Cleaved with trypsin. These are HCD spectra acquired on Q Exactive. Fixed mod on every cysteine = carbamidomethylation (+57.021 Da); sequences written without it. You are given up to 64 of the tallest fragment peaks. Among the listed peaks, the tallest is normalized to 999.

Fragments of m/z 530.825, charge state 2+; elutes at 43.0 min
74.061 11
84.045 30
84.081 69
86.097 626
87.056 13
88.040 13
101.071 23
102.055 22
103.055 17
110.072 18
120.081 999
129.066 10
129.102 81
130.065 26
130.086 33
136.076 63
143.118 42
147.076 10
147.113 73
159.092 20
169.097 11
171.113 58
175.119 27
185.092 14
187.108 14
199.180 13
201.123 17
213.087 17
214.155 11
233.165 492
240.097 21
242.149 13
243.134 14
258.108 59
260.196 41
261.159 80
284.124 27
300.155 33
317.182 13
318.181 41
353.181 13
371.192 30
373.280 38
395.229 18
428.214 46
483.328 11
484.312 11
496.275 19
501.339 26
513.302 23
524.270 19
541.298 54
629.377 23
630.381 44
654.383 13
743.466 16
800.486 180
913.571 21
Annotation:
147.113  y1+
260.196  y2+
373.280  y3+
501.339  y4+
630.381  y5+
743.466  y6+
800.486  y7+
913.571  y8+
261.159  b2+
318.181  b3+
129.102  y1-H2O+
130.086  y1-NH3+
483.328  y4-H2O+
484.312  y4-NH3+
233.165  a2+
143.118  int(LG-CO)
171.113  int(LG)
214.155  int(QI-CO)
240.097  int(EQ-H2O)
242.149  int(QI)
243.134  int(LE)
258.108  int(EQ)
300.155  int(GLE)
353.181  int(LEQ-H2O)
371.192  int(LEQ)
428.214  int(GLEQ)
84.045  immonium E-H2O
84.081  immonium K-NH3
86.097  immonium L/I
101.071  immonium Q
102.055  immonium E
120.081  immonium F
Leading candidate: FLGLEQILK
Certainty: firm, 99%
Mods: none
Bond coverage: 8 of 8
Precursor neutral mass: 1059.635 Da
Stretches of unproven order: none